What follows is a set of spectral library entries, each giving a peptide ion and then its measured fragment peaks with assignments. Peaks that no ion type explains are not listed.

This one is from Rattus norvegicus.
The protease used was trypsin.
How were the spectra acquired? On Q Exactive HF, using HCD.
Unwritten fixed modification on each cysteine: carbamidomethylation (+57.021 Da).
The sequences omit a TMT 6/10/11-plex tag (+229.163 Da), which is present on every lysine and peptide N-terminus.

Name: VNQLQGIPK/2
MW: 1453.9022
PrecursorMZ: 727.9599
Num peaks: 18
230.1705 100 tag ion
301.2442 9 a(1)
329.2394 19 b(1)
376.2753 25 y(1)
443.2865 7 b(2)
473.3295 97 y(2)
543.3516 7 a(3)
571.3420 14 b(3)
643.4402 19 y(4)
684.4111 29 b(4)
719.4501 18 precursor-NH3(2+)
771.4911 10 y(5)
812.4821 14 b(5)
869.5059 16 b(6)
884.5820 7 y(6)
954.5995 8 a(7)
982.5903 33 b(7)
1126.6870 8 y(8)
Confidence: 99%

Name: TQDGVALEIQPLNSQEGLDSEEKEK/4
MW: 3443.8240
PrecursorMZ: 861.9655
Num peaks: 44
101.0715 7 Q immonium
102.0557 6 E immonium
157.1335 4 internal-AL-CO
183.1493 8 internal-PL-CO
185.1288 7 internal-AL
211.1438 6 internal-PL
215.1390 5 internal-LE-CO
225.1230 5 internal-LE-H2O
230.1704 8 tag ion
242.1503 11 internal-IQ
243.1333 13 internal-LE
314.1714 9 internal-ALE
325.1874 9 internal-PLN
376.2762 9 y(1)
412.2205 3 internal-PLNS
505.3183 3 y(2)
574.3051 8 b(3)
604.3516 13 y(6)(2+)
631.3242 9 b(4)
661.8646 6 y(7)(2+)
721.0532 20 y(15)(3+)
730.3954 36 b(5)
746.9175 20 y(9)(2+)
801.4315 65 b(6)
811.4392 15 y(10)(2+)
866.9631 4 y(11)-NH3(2+)
875.4692 7 y(11)(2+)
914.5151 24 b(7)
918.9846 17 y(12)(2+)
967.4960 6 y(13)-NH3(2+)
976.0065 26 y(13)(2+)
1032.5480 8 y(14)(2+)
1043.5590 59 b(8)
1072.0745 7 y(15)-H2O(2+)
1072.5657 17 y(15)-NH3(2+)
1081.0759 100 y(15)(2+)
1136.5962 16 y(16)-NH3(2+)
1145.1144 8 y(16)(2+)
1156.6425 17 b(9)
1201.6445 3 y(17)(2+)
1207.6968 7 y(6)
1284.7002 19 b(10)
1322.7192 3 y(7)
1492.8287 4 y(9)
Confidence: 99%

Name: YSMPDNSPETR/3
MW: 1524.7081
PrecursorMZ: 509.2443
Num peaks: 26
102.0556 19 E immonium
104.0534 26 M immonium
112.0874 12 R-NH3 immonium
136.0760 34 Y immonium
158.0927 25 y(1)-NH3
175.1193 100 y(1)
230.1706 84 tag ion
251.6352 21 y(4)(2+)
276.1670 46 y(2)
327.1310 15 internal-PDN
393.2344 28 b(1)
405.2099 11 y(3)
452.2710 9 a(2)
462.2569 13 b(2)-H2O
480.2658 89 b(2)
502.2628 74 y(4)
583.3119 28 a(3)
589.2937 21 y(5)
593.2921 11 b(3)-H2O
611.3071 83 b(3)
703.3381 29 y(6)
801.3374 13 y(7)-NH3
818.3637 15 y(7)
823.3896 27 b(5)
898.3987 11 y(8)-NH3
915.4257 10 y(8)
Confidence: 99%

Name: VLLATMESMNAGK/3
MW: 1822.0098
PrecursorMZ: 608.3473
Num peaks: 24
102.0554 23 E immonium
104.0534 99 M immonium
230.1705 45 tag ion
246.0905 11 internal-MN
261.0902 14 internal-ME
329.2383 13 b(1)
376.2759 67 y(1)
433.2988 100 y(2)
442.3236 15 b(2)
504.3358 47 y(3)
555.4057 24 b(3)
601.3557 23 y(4)-NH3
602.3395 12 precursor-H2O(3+)
618.3790 61 y(4)
626.4473 40 b(4)
709.4838 30 b(5)-H2O
727.4920 75 b(5)
749.4137 13 y(5)
819.4222 10 y(6)-NH3
836.4454 11 y(6)
840.5132 9 b(6)-H2O
987.5713 17 b(7)
1056.6003 20 b(8)-H2O
1074.6060 13 b(8)
Confidence: 99%

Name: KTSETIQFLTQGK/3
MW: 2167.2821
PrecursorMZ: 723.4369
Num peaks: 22
101.0717 11 Q immonium
102.0557 10 E immonium
120.0812 33 F immonium
230.1706 48 tag ion
376.2761 73 y(1)
433.2989 58 y(2)
452.7792 9 b(4)(2+)
503.3042 31 b(5)(2+)
544.3329 7 y(3)-NH3
559.8456 26 b(6)(2+)
561.3587 38 y(3)
623.8753 100 b(7)(2+)
662.4053 75 y(4)
697.4085 59 b(8)(2+)
717.4327 17 precursor-H2O(3+)
753.9507 29 b(9)(2+)
775.4899 29 y(5)
795.9687 7 b(10)-NH3(2+)
922.5593 24 y(6)
1050.6108 12 y(7)
1118.6836 13 b(6)
1246.7394 7 b(7)
Confidence: 98%